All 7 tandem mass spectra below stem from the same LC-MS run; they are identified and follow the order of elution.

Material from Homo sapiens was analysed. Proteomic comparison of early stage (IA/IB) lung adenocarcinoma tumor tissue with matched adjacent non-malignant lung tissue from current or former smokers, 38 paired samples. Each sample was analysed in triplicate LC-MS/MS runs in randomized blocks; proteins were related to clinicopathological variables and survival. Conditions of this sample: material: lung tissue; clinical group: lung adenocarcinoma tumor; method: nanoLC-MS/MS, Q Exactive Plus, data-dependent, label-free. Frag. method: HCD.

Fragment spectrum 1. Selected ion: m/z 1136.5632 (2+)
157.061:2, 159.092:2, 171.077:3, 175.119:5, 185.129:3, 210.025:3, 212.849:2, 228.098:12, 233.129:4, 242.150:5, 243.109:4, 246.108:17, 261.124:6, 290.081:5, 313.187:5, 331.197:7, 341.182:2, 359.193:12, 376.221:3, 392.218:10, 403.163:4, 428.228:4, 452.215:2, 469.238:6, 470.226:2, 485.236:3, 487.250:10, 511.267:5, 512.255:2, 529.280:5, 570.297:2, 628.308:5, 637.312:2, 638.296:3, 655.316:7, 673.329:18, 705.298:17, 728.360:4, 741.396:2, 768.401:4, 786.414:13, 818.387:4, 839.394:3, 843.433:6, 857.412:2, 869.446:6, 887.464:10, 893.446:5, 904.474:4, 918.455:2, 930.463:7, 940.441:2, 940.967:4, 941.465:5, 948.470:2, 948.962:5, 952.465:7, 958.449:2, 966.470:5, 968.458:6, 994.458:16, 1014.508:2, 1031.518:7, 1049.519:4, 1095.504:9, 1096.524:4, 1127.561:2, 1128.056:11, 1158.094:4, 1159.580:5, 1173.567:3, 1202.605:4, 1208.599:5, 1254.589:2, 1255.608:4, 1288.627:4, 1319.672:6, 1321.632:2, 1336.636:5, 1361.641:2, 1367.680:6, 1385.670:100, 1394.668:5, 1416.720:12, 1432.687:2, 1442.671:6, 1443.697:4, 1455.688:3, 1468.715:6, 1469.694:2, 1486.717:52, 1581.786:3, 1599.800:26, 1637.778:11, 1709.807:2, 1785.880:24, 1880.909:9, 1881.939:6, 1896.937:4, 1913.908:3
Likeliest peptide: SSALQWLTPEQTSGKEHPYL
Conf.: very strong
Fragment assignments: 392.218 y3 | 529.280 y4 | 843.433 y7 | 930.463 y8 | 1031.518 y9 | 1159.580 y10 | 1288.627 y11 | 1385.670 y12 | 1599.800 y14 | 1785.880 y15 | 893.446 y15++ | 1913.908 y16 | 1049.519 y18++ | 246.108 b3 | 359.193 b4 | 487.250 b5 | 673.329 b6 | 786.414 b7 | 887.464 b8 | 1486.717 b14 | 1880.909 b17 | 940.967 b17++ | 511.267 y4-H2O | 1367.680 y12-H2O | 1581.786 y14-H2O | 1896.937 y16-NH3 | 948.470 y16-H2O++ | 948.962 y16-NH3++ | 157.061 b2-H2O | 228.098 b3-H2O | 341.182 b4-H2O | 469.238 b5-H2O | 470.226 b5-NH3 | 655.316 b6-H2O | 768.401 b7-H2O | 869.446 b8-H2O | 1096.524 b10-NH3 | 1468.715 b14-H2O | 1469.694 b14-NH3 | 331.197 a4 | 1127.561 parent-H2O++ | 1128.056 parent-NH3++ | 185.129 internal AL | 233.129 internal PY-CO | 242.150 internal LQ | 261.124 internal PY | 313.187 internal ALQ | 428.228 internal LQW | 159.092 immonium W | 941.465 b17++ isotope

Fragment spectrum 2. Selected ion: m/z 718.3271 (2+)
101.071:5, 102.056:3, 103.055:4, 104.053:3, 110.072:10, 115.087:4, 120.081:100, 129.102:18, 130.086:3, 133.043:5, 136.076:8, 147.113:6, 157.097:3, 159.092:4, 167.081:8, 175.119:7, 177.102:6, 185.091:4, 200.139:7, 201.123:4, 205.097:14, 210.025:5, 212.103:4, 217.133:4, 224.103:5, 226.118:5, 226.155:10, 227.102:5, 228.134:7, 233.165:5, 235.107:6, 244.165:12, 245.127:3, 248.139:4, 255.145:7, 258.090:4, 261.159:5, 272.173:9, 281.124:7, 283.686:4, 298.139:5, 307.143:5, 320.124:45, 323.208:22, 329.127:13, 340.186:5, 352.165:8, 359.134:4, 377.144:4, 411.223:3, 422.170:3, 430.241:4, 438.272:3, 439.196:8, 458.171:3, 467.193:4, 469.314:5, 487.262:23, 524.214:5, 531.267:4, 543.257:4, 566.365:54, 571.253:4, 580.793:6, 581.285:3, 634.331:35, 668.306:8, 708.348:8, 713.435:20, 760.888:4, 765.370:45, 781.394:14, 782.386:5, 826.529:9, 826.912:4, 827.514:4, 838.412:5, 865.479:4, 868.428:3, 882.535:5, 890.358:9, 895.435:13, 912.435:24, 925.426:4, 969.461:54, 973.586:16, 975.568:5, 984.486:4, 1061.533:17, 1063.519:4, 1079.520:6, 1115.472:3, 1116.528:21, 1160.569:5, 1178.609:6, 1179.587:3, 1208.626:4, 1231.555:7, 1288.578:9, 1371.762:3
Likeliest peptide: FGDFGFMFGGTPR
Conf.: very strong
Fragment assignments: 175.119 y1 | 272.173 y2 | 430.241 y4 | 487.262 y5 | 634.331 y6 | 765.370 y7 | 912.435 y8 | 969.461 y9 | 1116.528 y10 | 1231.555 y11 | 1288.578 y12 | 205.097 b2 | 320.124 b3 | 467.193 b4 | 524.214 b5 | 255.145 y2-NH3 | 177.102 a2 | 439.196 a4 | 352.165 internal FGF | 377.144 internal GDFG | 104.053 immonium M | 120.081 immonium F

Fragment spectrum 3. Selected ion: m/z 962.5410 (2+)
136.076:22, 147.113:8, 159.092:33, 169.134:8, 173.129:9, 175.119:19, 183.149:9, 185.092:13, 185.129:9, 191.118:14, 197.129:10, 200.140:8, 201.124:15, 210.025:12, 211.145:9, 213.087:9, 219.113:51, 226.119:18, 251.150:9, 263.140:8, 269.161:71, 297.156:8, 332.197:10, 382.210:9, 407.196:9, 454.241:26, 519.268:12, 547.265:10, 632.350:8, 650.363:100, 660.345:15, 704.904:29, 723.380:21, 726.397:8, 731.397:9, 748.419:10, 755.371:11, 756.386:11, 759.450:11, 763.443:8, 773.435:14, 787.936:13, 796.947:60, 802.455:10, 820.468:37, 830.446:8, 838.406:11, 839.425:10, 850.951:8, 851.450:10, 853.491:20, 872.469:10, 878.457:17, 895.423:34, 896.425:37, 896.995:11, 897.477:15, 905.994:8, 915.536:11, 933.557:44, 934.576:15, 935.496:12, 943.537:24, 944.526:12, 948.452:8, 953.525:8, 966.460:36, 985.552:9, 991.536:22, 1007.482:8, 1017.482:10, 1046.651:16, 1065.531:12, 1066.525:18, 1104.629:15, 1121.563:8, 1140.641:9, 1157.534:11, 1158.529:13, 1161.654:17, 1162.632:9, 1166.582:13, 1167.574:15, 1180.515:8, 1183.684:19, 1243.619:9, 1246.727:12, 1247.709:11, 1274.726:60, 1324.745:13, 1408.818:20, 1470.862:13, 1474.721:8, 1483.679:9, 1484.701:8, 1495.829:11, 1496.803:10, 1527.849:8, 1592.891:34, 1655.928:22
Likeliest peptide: FALPSPQHILGLPVGQHI
Conf.: very strong
Fragment assignments: 269.161 y2 | 454.241 y4 | 650.363 y6 | 763.443 y7 | 820.468 y8 | 933.557 y9 | 1046.651 y10 | 1183.684 y11 | 1408.818 y13 | 704.904 y13++ | 1495.829 y14 | 748.419 y14++ | 1592.891 y15 | 796.947 y15++ | 853.491 y16++ | 219.113 b2 | 332.197 b3 | 878.457 b8 | 991.536 b9 | 1104.629 b10 | 1161.654 b11 | 1274.726 b12 | 1470.862 b14 | 1527.849 b15 | 1655.928 b16 | 896.995 b17++ | 251.150 y2-H2O | 787.936 y15-H2O++ | 723.380 b7-H2O | 191.118 a2 | 1246.727 a12 | 953.525 parent-H2O++ | 169.134 internal PV-CO | 183.149 internal LP-CO | 185.092 internal PS | 185.129 internal AL | 197.129 internal PV | 211.145 internal LP | 226.119 internal PQ | 382.210 internal PVGQ | 519.268 internal PVGQH | 547.265 internal PSPQH | 660.345 internal PSPQHI

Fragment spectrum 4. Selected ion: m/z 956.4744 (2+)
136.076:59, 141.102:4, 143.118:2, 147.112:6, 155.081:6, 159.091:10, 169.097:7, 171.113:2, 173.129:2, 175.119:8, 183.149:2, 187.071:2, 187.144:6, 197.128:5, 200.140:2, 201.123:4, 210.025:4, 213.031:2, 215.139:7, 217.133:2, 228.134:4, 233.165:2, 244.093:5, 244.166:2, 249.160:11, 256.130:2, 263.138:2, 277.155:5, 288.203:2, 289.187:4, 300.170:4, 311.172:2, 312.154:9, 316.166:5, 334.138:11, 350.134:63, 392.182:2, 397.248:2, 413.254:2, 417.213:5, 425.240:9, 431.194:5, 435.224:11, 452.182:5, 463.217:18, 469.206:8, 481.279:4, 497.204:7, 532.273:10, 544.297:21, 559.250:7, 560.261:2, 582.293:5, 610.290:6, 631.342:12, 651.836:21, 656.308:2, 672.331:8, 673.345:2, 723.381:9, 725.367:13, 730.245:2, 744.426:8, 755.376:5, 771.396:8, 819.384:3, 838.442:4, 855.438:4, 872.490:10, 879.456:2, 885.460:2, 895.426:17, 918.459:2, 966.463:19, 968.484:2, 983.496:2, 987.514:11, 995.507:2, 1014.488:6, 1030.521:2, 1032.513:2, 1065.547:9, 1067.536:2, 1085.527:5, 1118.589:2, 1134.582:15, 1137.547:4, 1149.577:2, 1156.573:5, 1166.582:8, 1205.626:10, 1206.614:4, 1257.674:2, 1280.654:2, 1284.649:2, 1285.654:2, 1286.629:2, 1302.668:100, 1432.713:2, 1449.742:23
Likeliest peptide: ADYIFPAFDQIVNEAAK
Conf.: very strong
Fragment assignments: 147.112 y1 | 289.187 y3 | 532.273 y5 | 631.342 y6 | 744.426 y7 | 872.490 y8 | 987.514 y9 | 1134.582 y10 | 1205.626 y11 | 1302.668 y12 | 651.836 y12++ | 1449.742 y13 | 725.367 y13++ | 187.071 b2 | 350.134 b3 | 463.217 b4 | 610.290 b5 | 200.140 y2-H2O | 201.123 y2-NH3 | 1284.649 y12-H2O | 1285.654 y12-NH3 | 1432.713 y13-NH3 | 435.224 a4 | 582.293 a5 | 141.102 internal PA-CO | 169.097 internal PA | 244.093 internal DQ | 249.160 internal YI-CO | 277.155 internal YI | 316.166 internal FPA | 334.138 internal AFD | 392.182 internal DYI | 431.194 internal PAFD | 559.250 internal PAFDQ | 672.331 internal PAFDQI | 136.076 immonium Y

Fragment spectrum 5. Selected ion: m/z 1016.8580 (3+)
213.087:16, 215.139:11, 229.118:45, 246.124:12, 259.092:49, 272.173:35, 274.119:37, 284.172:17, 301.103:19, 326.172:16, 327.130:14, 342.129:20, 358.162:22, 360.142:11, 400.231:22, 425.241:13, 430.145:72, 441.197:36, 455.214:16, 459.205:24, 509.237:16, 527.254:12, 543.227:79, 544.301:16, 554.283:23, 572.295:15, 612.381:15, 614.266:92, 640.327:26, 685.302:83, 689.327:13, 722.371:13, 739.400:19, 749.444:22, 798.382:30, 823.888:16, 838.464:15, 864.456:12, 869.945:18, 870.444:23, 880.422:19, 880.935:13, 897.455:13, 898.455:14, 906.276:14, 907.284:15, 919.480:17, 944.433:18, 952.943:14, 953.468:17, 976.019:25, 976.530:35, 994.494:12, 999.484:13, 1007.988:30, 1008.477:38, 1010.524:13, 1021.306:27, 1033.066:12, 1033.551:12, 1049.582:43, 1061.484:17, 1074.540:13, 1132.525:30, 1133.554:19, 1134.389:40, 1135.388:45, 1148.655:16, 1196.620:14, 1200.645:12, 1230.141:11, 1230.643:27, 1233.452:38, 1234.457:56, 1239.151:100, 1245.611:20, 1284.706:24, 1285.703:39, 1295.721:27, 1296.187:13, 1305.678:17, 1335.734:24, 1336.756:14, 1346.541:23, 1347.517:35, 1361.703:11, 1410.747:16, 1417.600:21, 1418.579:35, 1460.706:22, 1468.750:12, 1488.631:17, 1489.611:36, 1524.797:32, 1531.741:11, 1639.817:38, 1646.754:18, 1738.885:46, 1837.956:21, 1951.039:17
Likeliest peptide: VEETLPDNSILVVDGGDFVGTAAHLVQPR
Conf.: very strong
Fragment assignments: 272.173 y2 | 400.231 y3 | 612.381 y5 | 749.444 y6 | 1049.582 y10 | 1148.655 y11 | 1295.721 y12 | 1410.747 y13 | 1639.817 y16 | 1738.885 y17 | 869.945 y17++ | 1837.956 y18 | 919.480 y18++ | 1951.039 y19 | 976.019 y19++ | 1239.151 y24++ | 229.118 b2 | 358.162 b3 | 459.205 b4 | 572.295 b5 | 1524.797 b14 | 1230.141 y24-H2O++ | 1230.643 y24-NH3++ | 441.197 b4-H2O | 554.283 b5-H2O | 544.301 a5 | 326.172 internal LPD | 327.130 internal PDN | 342.129 internal EET-H2O | 360.142 internal EET | 640.327 internal PDNSIL | 870.444 y17++ isotope

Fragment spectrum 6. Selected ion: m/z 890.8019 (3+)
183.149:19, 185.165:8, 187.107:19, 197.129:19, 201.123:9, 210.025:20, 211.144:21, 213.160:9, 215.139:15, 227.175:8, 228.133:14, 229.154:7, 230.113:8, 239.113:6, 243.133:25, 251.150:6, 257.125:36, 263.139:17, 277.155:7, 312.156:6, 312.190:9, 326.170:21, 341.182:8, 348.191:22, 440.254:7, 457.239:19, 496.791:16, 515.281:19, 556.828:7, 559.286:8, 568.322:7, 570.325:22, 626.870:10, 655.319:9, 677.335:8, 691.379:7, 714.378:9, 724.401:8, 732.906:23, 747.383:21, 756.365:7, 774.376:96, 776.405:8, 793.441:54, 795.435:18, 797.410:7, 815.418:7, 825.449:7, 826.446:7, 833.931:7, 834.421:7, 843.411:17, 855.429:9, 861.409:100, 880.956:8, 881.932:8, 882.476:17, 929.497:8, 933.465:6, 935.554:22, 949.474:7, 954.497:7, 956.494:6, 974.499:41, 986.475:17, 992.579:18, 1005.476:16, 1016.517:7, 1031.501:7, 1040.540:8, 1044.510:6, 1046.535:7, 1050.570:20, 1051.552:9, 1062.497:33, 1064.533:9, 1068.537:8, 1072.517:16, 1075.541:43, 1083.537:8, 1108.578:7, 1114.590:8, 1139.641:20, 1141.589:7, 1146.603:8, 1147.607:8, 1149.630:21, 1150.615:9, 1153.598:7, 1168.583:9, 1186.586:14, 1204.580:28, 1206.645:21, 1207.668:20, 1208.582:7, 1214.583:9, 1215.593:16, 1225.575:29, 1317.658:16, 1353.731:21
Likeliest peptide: DVPLTIKDPAVGFLETISPGYSIHT
Conf.: very strong
Fragment assignments: 257.125 y2 | 457.239 y4 | 677.335 y6 | 774.376 y7 | 861.409 y8 | 974.499 y9 | 1075.541 y10 | 1204.580 y11 | 1317.658 y12 | 1016.517 y19++ | 312.156 b3 | 882.476 b8 | 1050.570 b10 | 1149.630 b11 | 1353.731 b13 | 1207.668 b23++ | 239.113 y2-H2O | 756.365 y7-H2O | 843.411 y8-H2O | 956.494 y9-H2O | 1186.586 y11-H2O | 1064.533 y20-NH3++ | 1114.590 y21-H2O++ | 187.107 a2 | 228.133 internal AVG | 312.190 internal PLT | 341.182 internal KDP | 655.319 internal PGYSIH

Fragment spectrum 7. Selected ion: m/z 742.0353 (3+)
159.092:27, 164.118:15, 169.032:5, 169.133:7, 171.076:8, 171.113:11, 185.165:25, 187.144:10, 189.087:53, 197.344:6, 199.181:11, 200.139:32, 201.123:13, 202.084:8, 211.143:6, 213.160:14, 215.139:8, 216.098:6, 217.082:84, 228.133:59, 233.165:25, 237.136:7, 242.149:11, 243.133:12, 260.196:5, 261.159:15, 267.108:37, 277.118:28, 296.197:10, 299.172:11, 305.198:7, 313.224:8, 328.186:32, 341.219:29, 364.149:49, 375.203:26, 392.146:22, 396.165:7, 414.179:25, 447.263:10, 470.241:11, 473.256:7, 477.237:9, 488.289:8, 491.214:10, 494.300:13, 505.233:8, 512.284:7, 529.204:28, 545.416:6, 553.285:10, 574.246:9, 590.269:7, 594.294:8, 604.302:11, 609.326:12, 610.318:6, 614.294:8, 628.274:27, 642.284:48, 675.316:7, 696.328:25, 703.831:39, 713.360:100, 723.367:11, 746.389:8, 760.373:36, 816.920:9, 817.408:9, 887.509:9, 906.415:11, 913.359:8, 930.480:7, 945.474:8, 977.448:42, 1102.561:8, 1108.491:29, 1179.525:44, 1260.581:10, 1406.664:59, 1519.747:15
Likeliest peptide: SEFLNLIGGLAMAC[Carbamidomethyl]HDSFLK with an M+1 precursor
Conf.: strong
Fragment assignments: 260.196 y2 | 494.300 y4 | 609.326 y5 | 746.389 y6 | 906.415 y7 | 977.448 y8 | 1108.491 y9 | 1179.525 y10 | 590.269 y10++ | 675.316 y12++ | 1406.664 y13 | 703.831 y13++ | 1519.747 y14 | 760.373 y14++ | 816.920 y15++ | 930.480 y17++ | 217.082 b2 | 364.149 b3 | 477.237 b4 | 574.246 b5-NH3 | 189.087 a2 | 228.133 internal IGG | 242.149 internal GLA | 299.172 internal GGLA | 341.219 internal LNL | 375.203 internal FLN | 488.289 internal FLNL